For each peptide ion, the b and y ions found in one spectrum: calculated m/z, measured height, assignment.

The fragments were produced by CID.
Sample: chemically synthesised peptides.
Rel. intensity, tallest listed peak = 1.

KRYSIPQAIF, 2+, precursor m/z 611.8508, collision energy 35
279.170 : 0.02 y2;
437.251 : 0.03 b7++;
472.769 : 0.34 b8++;
529.311 : 1.00 b9++;
575.319 : 0.19 y5;
648.383 : 0.31 b5;
873.494 : 0.05 b7;
944.531 : 0.08 b8

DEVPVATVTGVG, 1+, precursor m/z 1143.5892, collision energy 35
533.293 : 0.01 y6;
604.330 : 0.01 y7;
611.304 : 0.01 b6;
712.351 : 0.03 b7;
800.451 : 0.12 y9;
811.420 : 0.11 b8;
899.520 : 0.01 y10;
912.467 : 0.10 b9;
969.489 : 0.16 b10;
1028.562 : 0.02 y11;
1068.557 : 1.00 b11

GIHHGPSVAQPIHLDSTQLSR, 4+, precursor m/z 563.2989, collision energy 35
171.113 : 0.01 b2;
200.440 : 0.03 b6+++;
262.151 : 0.03 y2;
286.152 : 0.02 b9+++;
300.156 : 0.04 b6++;
308.172 : 0.02 b3;
343.672 : 0.04 b7++;
361.189 : 0.02 b11+++;
375.235 : 0.08 y3;
393.206 : 0.17 b8++;
422.898 : 0.04 y11+++;
428.725 : 0.23 b9++;
444.570 : 0.12 b13+++;
445.231 : 0.03 b4;
460.246 : 0.04 y8++;
482.265 : 0.03 b14+++;
489.263 : 0.05 y13+++;
492.754 : 0.44 b10++;
502.252 : 0.05 b5;
503.294 : 0.08 y4;
520.607 : 0.08 b15+++;
522.286 : 0.02 y14+++;
528.775 : 0.21 y9++;
541.281 : 0.03 b11++;
549.618 : 0.06 b16+++;
551.297 : 0.05 y15+++;
583.301 : 0.06 b17+++;
585.317 : 0.02 y10++;
597.823 : 0.03 b12++;
602.655 : 0.03 y17+++;
604.341 : 0.02 y5;
625.987 : 0.02 b18+++;
633.844 : 1.00 y11++;
648.341 : 0.09 y18+++;
663.682 : 0.02 b19+++;
666.352 : 0.06 b13++;
686.337 : 0.05 b7;
691.373 : 0.08 y6;
692.692 : 0.03 b20+++;
694.028 : 0.26 y19+++;
697.873 : 0.10 y12++;
722.894 : 0.01 b14++;
733.392 : 0.56 y13++;
780.408 : 0.02 b15++;
782.926 : 0.12 y14++;
785.405 : 0.08 b8;
806.400 : 0.09 y7;
823.924 : 0.01 b16++;
826.442 : 0.09 y15++;
856.442 : 0.07 b9;
874.968 : 0.02 y16++;
903.479 : 0.04 y17++;
919.484 : 0.06 y8;
984.501 : 0.01 b10;
1056.543 : 0.04 y9;
1266.680 : 0.01 y11

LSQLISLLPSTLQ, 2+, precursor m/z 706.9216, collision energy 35
329.182 : 0.01 b3;
442.266 : 0.05 b4;
545.293 : 1.00 y5;
555.350 : 0.33 b5;
642.382 : 0.07 b6;
658.377 : 0.52 y6;
755.466 : 0.28 b7;
771.461 : 0.04 y7;
858.493 : 0.57 y8;
868.550 : 0.81 b8;
971.577 : 0.02 y9;
1052.635 : 0.01 b10;
1153.683 : 0.01 b11;
1266.767 : 0.07 b12

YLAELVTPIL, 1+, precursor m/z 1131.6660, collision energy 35
342.239 : 0.03 y3;
348.192 : 0.01 b3;
443.286 : 0.19 y4;
477.234 : 0.07 b4;
542.355 : 0.04 y5;
590.318 : 0.14 b5;
655.439 : 0.05 y6;
689.387 : 0.35 b6;
784.482 : 0.02 y7;
790.435 : 1.00 b7;
855.519 : 0.02 y8;
887.487 : 0.09 b8;
1000.571 : 0.42 b9

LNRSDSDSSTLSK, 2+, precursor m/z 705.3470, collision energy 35
234.145 : 0.20 y2;
347.229 : 0.10 y3;
384.235 : 0.07 b3;
438.196 : 0.03 b8++;
448.277 : 0.10 y4;
471.267 : 0.03 b4;
532.236 : 0.02 b10++;
535.309 : 0.07 y5;
586.294 : 0.54 b5;
588.778 : 0.01 b11++;
591.784 : 0.07 y11++;
622.341 : 0.77 y6;
632.294 : 0.08 b12++;
648.805 : 0.06 y12++;
737.368 : 0.04 y7;
788.353 : 1.00 b7;
824.400 : 0.39 y8;
875.385 : 0.12 b8;
939.427 : 0.04 y9;
962.417 : 0.11 b9;
1026.459 : 0.13 y10;
1063.465 : 0.27 b10;
1176.549 : 0.59 b11;
1263.581 : 0.24 b12

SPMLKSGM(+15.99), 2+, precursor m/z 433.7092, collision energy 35
166.053 : 0.13 y1;
185.092 : 0.22 b2;
223.075 : 0.03 y2;
279.159 : 0.02 b5++;
310.107 : 0.10 y3;
316.133 : 0.11 b3;
341.667 : 0.62 y6++;
351.186 : 0.03 b7++;
390.193 : 1.00 y7++;
438.202 : 0.11 y4;
551.286 : 0.74 y5;
557.312 : 0.06 b5;
644.344 : 0.01 b6;
682.326 : 0.77 y6;
701.365 : 0.07 b7;
779.379 : 0.02 y7

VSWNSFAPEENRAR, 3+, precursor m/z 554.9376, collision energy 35
187.108 : 0.11 b2;
258.654 : 0.02 y4++;
323.175 : 0.01 y5++;
373.187 : 0.01 b3;
436.223 : 0.14 y7++;
471.741 : 0.25 y8++;
487.230 : 0.67 b4;
516.300 : 0.07 y4;
545.275 : 0.55 y9++;
574.262 : 0.03 b5;
588.791 : 0.36 y10++;
645.813 : 0.48 y11++;
721.330 : 0.02 b6;
738.853 : 1.00 y12++;
774.385 : 0.06 y6;
782.369 : 0.45 y13++

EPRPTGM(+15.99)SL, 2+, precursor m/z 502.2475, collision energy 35
219.134 : 1.00 y2;
366.169 : 0.12 y3;
383.204 : 0.07 b3;
389.200 : 0.03 y7++;
423.191 : 0.28 y4;
436.700 : 0.20 b8++;
437.726 : 0.03 y8++;
581.304 : 0.02 b5;
621.291 : 0.30 y6;
777.392 : 0.02 y7;
785.361 : 0.10 b7;
872.393 : 0.03 b8

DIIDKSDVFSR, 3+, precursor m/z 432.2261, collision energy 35
205.113 : 0.01 y3++;
229.118 : 0.16 b2;
262.151 : 0.01 y2;
342.202 : 0.02 b3;
394.195 : 0.02 b7++;
409.219 : 0.09 y3;
419.725 : 0.03 y7++;
443.729 : 0.01 b8++;
477.238 : 0.15 y8++;
508.288 : 0.01 y4;
533.780 : 1.00 y9++;
787.383 : 0.01 b7

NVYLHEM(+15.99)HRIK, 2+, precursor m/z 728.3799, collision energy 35
377.182 : 0.50 b3;
416.298 : 0.20 y3;
483.751 : 0.20 y7++;
540.293 : 0.30 y8++;
553.357 : 0.30 y4;
598.785 : 0.90 b9++;
621.824 : 0.90 y9++;
627.325 : 0.30 b5;
655.327 : 1.00 b10++;
671.358 : 0.20 y10++;
700.392 : 0.70 y5;
756.367 : 0.40 b6;
829.435 : 0.40 y6;
903.403 : 0.30 b7;
966.494 : 0.70 y7;
1040.462 : 0.20 b8;
1079.578 : 0.20 y8